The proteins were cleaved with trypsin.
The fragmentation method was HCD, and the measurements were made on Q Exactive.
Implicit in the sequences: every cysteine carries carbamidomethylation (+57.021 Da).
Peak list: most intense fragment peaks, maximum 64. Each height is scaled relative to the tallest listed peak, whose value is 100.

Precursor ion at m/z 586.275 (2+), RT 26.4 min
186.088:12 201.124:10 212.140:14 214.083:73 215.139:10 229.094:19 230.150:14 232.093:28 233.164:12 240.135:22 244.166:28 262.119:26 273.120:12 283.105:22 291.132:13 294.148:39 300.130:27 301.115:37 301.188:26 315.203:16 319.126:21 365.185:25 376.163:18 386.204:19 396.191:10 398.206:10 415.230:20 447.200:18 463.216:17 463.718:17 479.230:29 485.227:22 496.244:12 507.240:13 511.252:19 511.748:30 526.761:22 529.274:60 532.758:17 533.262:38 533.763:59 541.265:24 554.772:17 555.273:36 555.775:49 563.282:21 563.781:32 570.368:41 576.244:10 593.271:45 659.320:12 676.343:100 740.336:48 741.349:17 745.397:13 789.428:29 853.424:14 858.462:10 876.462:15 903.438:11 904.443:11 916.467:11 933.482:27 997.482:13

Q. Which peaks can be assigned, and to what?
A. 294.148 y2 +M[Oxidation]K; 365.185 y3 +A; 479.230 y4 +N; 593.271 y5 +N; 740.336 y6 +F; 853.424 y7 +L; 997.482 y9 +GS; 232.093 b3 +SSG; 319.126 b4 +S; 230.150 y2-CH4SO; 301.188 y3-CH4SO; 415.230 y4-CH4SO; 529.274 y5-CH4SO; 576.244 y5-NH3; 676.343 y6-CH4SO; 789.428 y7-CH4SO; 876.462 y8-CH4SO; 933.482 y9-CH4SO; 214.083 b3-H2O; 301.115 b4-H2O; 291.132 a4; 300.130 internal NNA; 376.163 internal FNN; 447.200 internal FNNA

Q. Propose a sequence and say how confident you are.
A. SSGSLFNNAM[Oxidation]K (0.99)

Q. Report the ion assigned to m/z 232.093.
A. For m/z 232.093, the assignment is b3: the first 3 residues (SSG), charge 1+.

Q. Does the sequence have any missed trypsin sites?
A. No missed cleavages.